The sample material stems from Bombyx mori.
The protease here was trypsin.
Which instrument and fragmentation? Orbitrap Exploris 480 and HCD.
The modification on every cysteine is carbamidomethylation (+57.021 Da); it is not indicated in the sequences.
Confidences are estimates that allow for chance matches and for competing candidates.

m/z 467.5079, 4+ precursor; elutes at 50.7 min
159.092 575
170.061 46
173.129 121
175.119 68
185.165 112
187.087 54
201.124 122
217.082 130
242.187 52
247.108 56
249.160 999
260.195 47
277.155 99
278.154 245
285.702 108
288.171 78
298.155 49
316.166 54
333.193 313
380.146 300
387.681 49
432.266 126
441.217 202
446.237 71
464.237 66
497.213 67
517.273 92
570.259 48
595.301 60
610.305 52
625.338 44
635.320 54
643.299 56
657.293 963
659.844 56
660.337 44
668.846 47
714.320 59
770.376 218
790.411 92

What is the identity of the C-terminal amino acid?
K, that is, lysine.

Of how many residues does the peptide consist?
Residues: 16.

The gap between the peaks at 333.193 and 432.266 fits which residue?
Between the peaks lies a gap of 99.073, matching valine (V), for which the residue mass is 99.068.

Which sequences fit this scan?
LKKEVDINHGDSVVWK
Certainty: 0.99

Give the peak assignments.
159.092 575 imm W
170.061 46 n/a
173.129 121 n/a
175.119 68 n/a
185.165 112 n/a
187.087 54 n/a
201.124 122 n/a
217.082 130 n/a
242.187 52 b2
247.108 56 n/a
249.160 999 n/a
260.195 47 n/a
277.155 99 n/a
278.154 245 n/a
285.702 108 n/a
288.171 78 n/a
298.155 49 n/a
316.166 54 y2-NH3
333.193 313 y2
380.146 300 n/a
387.681 49 n/a
432.266 126 y3
441.217 202 n/a
446.237 71 b12^3
464.237 66 y8^2
497.213 67 n/a
517.273 92 n/a
570.259 48 n/a
595.301 60 n/a
610.305 52 n/a
625.338 44 b11^2
635.320 54 y11^2
643.299 56 n/a
657.293 963 n/a
659.844 56 b12-H2O^2
660.337 44 b12-NH3^2
668.846 47 b12^2
714.320 59 n/a
770.376 218 n/a
790.411 92 y7

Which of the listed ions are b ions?
b2, b11 and b12.

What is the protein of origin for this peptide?
Egg-specific protein (693022, Q17219), residues 117 to 132.

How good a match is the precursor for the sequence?
Taking 467.5073 as the calculated m/z, the error equals +1.4 ppm.